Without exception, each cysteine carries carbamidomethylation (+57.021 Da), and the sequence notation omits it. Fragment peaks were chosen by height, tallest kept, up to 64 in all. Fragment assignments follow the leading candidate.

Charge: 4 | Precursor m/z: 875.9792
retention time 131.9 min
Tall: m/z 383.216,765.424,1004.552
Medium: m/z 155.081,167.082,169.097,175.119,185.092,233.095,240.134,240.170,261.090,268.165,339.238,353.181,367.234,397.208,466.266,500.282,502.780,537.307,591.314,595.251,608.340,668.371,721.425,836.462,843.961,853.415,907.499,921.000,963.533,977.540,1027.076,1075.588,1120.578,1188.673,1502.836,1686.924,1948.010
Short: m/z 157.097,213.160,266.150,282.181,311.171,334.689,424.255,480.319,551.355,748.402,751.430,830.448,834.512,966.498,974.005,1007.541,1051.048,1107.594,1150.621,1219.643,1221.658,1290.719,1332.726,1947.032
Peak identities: 155.081 is internal PG, 157.097 is internal PS-CO, 167.082 is internal PS-H2O, 169.097 is internal PA, 175.119 is y1, 185.092 is internal PS, 213.160 is internal LV, 233.095 is a2, 240.134 is internal APA, 261.090 is b2, 266.150 is internal APP, 268.165 is internal PLG, 282.181 is internal PAL, 311.171 is internal APAA, 334.689 is y6++, 353.181 is internal PSPA, 367.234 is internal PGLV, 383.216 is y7++, 397.208 is internal PLGE, 424.255 is internal PALAA, 466.266 is internal PSPAL, 480.319 is internal PGLVL, 500.282 is y4, 502.780 is y10++, 551.355 is internal PGLVLA, 591.314 is internal PPAPLD, 595.251 is b6-H2O, 668.371 is y6, 748.402 is y7-NH3, 765.424 is y7, 836.462 is y8, 907.499 is y9, 974.005 is b19++, 1004.552 is y10, 1051.048 is b21++, 1075.588 is y11, 1188.673 is y12
Candidate: EMPSPALAALLGDRQPLGEPGLVLAPAAPPAPLDR
Est. probability: 0.90
Chemical formula: C157H258N42O46S | Calculated monoisotopic mass: 3499.8861 Da | Backbone bonds with an ion: 12 of 34 | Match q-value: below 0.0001 | Source protein: Serine protease, subtilase family (SPOA0205, Q5LL24) | Protein's organism: Ruegeria pomeroyi | Neutral mass: 3499.888 Da | Order not shown by the fragments: E1-M2, P3-E19, P20-G21, L22-V23, P30-A31, P32-D34

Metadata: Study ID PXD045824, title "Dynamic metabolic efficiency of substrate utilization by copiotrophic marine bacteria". Species in the dataset: Alteromonas macleodii and Ruegeria pomeroyi DSS-3. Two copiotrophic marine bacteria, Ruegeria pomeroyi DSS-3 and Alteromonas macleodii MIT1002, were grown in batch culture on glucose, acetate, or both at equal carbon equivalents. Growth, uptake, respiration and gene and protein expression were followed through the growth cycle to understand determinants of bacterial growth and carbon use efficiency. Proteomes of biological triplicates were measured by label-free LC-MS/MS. Proteins were proteolysed with trypsin. MS instrument: Orbitrap Fusion.